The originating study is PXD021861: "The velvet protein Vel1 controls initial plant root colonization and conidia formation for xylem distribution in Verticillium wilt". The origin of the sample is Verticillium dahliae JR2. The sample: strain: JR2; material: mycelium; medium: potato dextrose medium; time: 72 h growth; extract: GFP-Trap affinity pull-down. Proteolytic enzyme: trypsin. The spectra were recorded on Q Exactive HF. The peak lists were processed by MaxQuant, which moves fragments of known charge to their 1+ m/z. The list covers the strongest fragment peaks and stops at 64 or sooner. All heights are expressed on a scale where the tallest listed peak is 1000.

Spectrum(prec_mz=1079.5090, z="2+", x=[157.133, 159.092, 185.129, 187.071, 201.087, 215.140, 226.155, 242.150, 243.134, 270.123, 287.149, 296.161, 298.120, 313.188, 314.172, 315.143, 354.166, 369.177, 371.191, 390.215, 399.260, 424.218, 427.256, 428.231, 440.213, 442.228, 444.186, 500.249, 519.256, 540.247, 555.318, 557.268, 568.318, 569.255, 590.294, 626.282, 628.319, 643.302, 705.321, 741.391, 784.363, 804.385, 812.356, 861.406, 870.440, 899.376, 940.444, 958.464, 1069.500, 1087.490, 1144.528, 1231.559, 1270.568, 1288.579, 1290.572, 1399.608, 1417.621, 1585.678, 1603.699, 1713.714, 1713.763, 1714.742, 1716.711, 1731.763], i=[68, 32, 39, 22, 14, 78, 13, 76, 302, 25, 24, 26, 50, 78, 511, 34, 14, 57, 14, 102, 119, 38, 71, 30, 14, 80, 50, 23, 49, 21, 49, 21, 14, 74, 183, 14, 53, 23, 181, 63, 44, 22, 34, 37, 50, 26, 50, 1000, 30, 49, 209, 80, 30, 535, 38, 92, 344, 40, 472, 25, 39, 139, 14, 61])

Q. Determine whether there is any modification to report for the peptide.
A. No modifications to list.

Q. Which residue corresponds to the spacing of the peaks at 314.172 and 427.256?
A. The gap equals 113.084 and corresponds to leucine or isoleucine (L/I), which has a residue mass of 113.084.

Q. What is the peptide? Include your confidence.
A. {"LEAIQWEGSGEPGVDAEGWK": "99%"}

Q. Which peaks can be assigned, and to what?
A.
y3: 390.215
y4: 519.256
y5: 590.294
y6: 705.321
y7: 804.385
y8: 861.406
y9: 958.464
y11: 1144.528
y12: 1231.559
y13: 1288.579
y14: 1417.621
y15: 1603.699
y16: 1731.763
b2: 243.134
b3: 314.172
b4: 427.256
b5: 555.318
b6: 741.391
b7: 870.440
y9-H2O: 940.444
y10-H2O: 1069.500
y13-H2O: 1270.568
y14-H2O: 1399.608
y15-H2O: 1585.678
y16-H2O: 1713.763
y16-NH3: 1714.742
b3-H2O: 296.161
a2: 215.140
a4: 399.260
internal-AI-CO: 157.133
internal-AI: 185.129
internal-EG: 187.071
internal-EA: 201.087
internal-IQ: 242.150
internal-QW-CO: 287.149
internal-AIQ: 313.188
internal-QW: 315.143
internal-PGVD: 369.177
internal-IQW: 428.231
internal-PGVDA: 440.213
internal-EAIQ: 442.228
internal-QWE: 444.186
internal-PGVDAE: 569.255
imm(W): 159.092

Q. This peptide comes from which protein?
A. allantoicase (VDGE_03910, A0A444S0W1), residues 295 to 314; the same sequence is also encoded elsewhere (other genes: 1).